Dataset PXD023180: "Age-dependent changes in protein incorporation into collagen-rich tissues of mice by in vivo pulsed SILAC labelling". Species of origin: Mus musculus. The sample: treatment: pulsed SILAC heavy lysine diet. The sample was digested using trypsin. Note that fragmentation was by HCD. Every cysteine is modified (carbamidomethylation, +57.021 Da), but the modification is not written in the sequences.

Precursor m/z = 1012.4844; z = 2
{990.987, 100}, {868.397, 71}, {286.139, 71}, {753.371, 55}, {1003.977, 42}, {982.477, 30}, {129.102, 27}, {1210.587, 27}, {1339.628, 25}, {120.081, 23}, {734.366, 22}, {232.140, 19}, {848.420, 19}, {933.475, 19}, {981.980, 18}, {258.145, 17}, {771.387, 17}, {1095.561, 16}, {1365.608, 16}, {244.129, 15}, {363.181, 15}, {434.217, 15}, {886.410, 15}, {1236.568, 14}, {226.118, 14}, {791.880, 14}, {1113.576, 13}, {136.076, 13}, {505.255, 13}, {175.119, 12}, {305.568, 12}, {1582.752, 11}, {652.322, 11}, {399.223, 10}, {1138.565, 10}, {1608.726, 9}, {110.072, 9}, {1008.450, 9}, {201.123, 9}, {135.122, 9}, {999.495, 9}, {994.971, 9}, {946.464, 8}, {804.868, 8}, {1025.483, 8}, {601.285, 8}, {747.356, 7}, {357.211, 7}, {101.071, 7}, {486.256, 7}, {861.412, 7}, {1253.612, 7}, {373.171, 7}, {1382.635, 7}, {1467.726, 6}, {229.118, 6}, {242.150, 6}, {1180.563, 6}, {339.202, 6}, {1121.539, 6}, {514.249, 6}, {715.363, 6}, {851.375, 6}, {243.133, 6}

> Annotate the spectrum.
immonium F 120.081, y1 175.119, internal ID-CO 201.123, internal ID 229.118, y2 232.140, internal DK 244.129, a3 258.145, b3 286.139, internal IDK 357.211, y3 363.181, internal DKE 373.171, b4 399.223, y4 434.217, a5 486.256, y5 505.255, b5 514.249, y6 652.322, y13-NH3 2+ 747.356, y7 753.371, b7 771.387, y14-NH3 2+ 804.868, y8-NH3 851.375, y15-NH3 2+ 861.412, y8 868.397, b8 886.410, y17-NH3 2+ 946.464, b9-NH3 982.477, b9 999.495, precursor-NH3 2+ 1003.977, y9-NH3 1008.450, y9 1025.483, y10-NH3 1121.539, y10 1138.565, y11-NH3 1236.568, y12-NH3 1365.608, y12 1382.635, y14-NH3 1608.726

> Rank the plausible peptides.
DGIIDKEDLR[+0.9840]DTFAAMGR
Confidence: strong, 90%
Close rivals: none

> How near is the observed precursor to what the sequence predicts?
The theoretical m/z is 1012.4913, which gives an error of -6.8 ppm.

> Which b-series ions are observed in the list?
b3, b4, b5, b7, b8 and b9.

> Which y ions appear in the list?
y1, y2, y3, y4, y5, y6, y7, y8, y9, y10 and y12.

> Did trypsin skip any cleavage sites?
1, after K6.